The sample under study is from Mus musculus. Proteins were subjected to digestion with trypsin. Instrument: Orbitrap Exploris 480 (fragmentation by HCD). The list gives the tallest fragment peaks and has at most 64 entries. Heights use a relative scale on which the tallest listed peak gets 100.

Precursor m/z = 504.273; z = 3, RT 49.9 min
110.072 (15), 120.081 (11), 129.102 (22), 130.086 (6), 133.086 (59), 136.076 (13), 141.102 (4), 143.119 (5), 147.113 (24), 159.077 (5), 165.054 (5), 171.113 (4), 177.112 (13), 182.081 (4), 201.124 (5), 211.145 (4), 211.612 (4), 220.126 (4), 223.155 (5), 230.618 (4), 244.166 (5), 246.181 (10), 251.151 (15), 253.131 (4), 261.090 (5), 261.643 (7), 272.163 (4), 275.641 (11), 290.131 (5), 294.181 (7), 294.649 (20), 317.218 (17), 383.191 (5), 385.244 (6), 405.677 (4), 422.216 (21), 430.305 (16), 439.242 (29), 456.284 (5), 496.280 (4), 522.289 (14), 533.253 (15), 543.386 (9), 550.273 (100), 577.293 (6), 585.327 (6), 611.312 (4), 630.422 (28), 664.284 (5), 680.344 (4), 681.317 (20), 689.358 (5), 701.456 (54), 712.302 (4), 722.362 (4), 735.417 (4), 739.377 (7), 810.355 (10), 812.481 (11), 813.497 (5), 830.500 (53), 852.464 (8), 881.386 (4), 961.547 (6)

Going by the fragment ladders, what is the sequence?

The neutral mass calculated from the precursor m/z 504.273 and charge 3+ is 1509.797 Da.

y series, reading in from the C-terminus, initial value water plus a proton (19.018):
y1 147.113: +128.095 = K
y2 246.181: +99.068 = V
y3 317.218: +71.037 = A
y4 430.305: +113.087 = L/I
y5 543.386: +113.081 = L/I
y6 630.422: +87.036 = S
y7 701.456: +71.034 = A
y8 830.500: +129.044 = E
y9 961.547: +131.047 = M
Final y -> MH+: 549.26 = a stretch that the mass alone does not identify

b-ion series, N-terminus onward, starting at 1.007 (a proton):
b2 251.151: +250.144 = possibly H + L/I
b4 422.216: +171.065 = possibly G + N
b5 550.273: +128.057 = Q
b6 681.317: +131.044 = M
b7 810.355: +129.038 = E
b8 881.386: +71.031 = A

So far the sequence reads [250.144 Da][171.065 Da]QMEASLLAVK, with masses in place of the unread parts. L stands for leucine or isoleucine, which have the same mass.

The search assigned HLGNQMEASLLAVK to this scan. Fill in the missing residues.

The gap of 250.144 is HL, calculated 250.143.
The gap of 171.065 is GN, calculated 171.064.
Whole peptide: calculated 1509.797 Da, measured 1509.797.

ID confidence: 99%
Assigned peaks: y1 147.113 | y2 246.181 | y3 317.218 | y4 430.305 | y5 543.386 | y6 630.422 | y7 701.456 | y8 830.500 | y9 961.547 | b2 251.151 | b4 422.216 | b4^2 211.612 | b5 550.273 | b5^2 275.641 | b6 681.317 | b7 810.355 | b7^2 405.677 | b8 881.386 | y1-H2O 129.102 | y1-NH3 130.086 | y8-H2O 812.481 | b5-NH3 533.253 | b6-NH3 664.284 | a2 223.155 | internal LG-CO 143.119 | internal AS 159.077 | internal LG 171.113 | internal SL 201.124 | internal ME 261.090 | internal ASL 272.163 | internal ASLL 385.244 | imm H 110.072